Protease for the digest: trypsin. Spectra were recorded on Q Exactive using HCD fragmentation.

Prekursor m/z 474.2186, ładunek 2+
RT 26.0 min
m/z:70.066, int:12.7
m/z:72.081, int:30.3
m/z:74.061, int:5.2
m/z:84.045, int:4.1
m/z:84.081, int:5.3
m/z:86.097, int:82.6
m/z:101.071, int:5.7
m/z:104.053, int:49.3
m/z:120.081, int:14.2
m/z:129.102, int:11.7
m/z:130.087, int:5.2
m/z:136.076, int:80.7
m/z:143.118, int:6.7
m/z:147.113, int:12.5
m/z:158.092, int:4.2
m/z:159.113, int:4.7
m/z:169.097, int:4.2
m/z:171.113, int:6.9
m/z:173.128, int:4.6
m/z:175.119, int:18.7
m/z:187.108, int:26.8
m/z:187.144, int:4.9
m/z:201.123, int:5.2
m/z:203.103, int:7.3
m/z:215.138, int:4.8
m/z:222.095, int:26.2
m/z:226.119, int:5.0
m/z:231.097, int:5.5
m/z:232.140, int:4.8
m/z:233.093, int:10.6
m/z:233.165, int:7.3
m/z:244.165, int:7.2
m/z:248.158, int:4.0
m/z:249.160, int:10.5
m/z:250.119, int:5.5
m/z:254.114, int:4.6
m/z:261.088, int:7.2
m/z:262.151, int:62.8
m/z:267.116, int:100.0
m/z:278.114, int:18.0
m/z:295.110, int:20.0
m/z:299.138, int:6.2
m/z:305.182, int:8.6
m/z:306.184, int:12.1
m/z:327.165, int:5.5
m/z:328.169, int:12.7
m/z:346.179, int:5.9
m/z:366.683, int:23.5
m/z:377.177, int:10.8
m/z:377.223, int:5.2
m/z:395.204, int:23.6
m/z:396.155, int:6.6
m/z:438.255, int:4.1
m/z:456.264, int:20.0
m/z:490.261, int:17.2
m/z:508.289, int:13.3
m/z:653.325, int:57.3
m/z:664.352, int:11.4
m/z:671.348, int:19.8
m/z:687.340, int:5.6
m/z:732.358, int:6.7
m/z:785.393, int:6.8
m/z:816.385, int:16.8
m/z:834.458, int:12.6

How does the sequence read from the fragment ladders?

The precursor at m/z 474.2186 with charge 2+ has a neutral mass of 946.423 Da.

y ions: C-terminus first, starting mass water plus a proton (19.018):
y1 175.119: +156.101 = R
y2 262.151: +87.032 = S
y3 377.177: +115.026 = D
y4 490.261: +113.084 = L/I
y5 653.325: +163.064 = Y
y6 816.385: +163.060 = Y
Remaining mass between the last y ion and MH+: 131.04 = M

MYYIDSR is the matched peptide, and its calculated mass is 946.422 Da. The mass differences alone cannot distinguish L from I.

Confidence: 99%
Fragment annotation: 175.12 y1; 262.15 y2; 377.18 y3; 490.26 y4; 653.33 y5; 327.17 y5++; 816.39 y6; 295.11 b2; 158.09 y1-NH3; 267.12 a2; 86.10 Imm-L/I; 104.05 Imm-M; 136.08 Imm-Y
Another precursor seems to contribute: YNYLYGR, charge 2, m/z 474.73; its peaks: 232.14 y2; 278.11 b2; 395.20 y3; 508.29 y4; 671.35 y5; 785.39 y6